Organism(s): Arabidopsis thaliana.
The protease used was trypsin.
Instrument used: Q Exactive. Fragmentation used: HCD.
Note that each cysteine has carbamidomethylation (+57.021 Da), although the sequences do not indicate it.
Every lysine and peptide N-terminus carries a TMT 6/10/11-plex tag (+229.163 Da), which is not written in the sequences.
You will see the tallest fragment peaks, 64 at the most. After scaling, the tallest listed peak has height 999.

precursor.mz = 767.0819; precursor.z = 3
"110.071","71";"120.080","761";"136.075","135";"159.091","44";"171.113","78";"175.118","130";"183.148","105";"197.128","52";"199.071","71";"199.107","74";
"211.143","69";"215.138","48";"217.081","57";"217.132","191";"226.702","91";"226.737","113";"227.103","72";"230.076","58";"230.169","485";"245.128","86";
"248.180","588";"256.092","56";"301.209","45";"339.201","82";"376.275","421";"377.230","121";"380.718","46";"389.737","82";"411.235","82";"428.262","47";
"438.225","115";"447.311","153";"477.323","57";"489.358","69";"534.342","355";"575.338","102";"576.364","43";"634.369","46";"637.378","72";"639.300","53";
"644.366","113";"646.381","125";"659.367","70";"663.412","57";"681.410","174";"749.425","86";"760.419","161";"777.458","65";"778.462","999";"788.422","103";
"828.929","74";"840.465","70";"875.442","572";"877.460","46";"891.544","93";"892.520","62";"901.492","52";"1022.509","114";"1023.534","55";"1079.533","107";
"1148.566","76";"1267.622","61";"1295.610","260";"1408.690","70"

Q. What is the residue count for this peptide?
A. 17 amino acid residues.

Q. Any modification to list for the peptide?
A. No, none.

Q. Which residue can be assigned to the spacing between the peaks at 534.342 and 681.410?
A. gap=147.068; residue=phenylalanine (F); residue mass=147.068

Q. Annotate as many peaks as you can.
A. y(1) +K at 376.28, y(2) +A at 447.31, y(3) +S at 534.34, y(4) +F at 681.41, y(5) +P at 778.46, y(5)++ at 389.74, y(6) +I at 891.54, b(3) +FPT at 575.34, b(4) +A at 646.38, b(5) +N at 760.42, b(6) +D at 875.44, b(7) +F at 1022.51, b(8) +G at 1079.53, b(10) +SE at 1295.61, b(11) +I at 1408.69, b(9)-H2O at 1148.57, a(10) at 1267.62, int PT-CO at 171.11, int IP-CO at 183.15, int SE-H2O at 199.07, int PT at 199.11, int IP at 211.14, int SE at 217.08, int PF-CO at 217.13, int ND at 230.08, int PF at 245.13, immonium F at 120.08, cleaved tag at 230.17

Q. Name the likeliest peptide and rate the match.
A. {"FPTANDFGSEIIPFSAK": 0.99}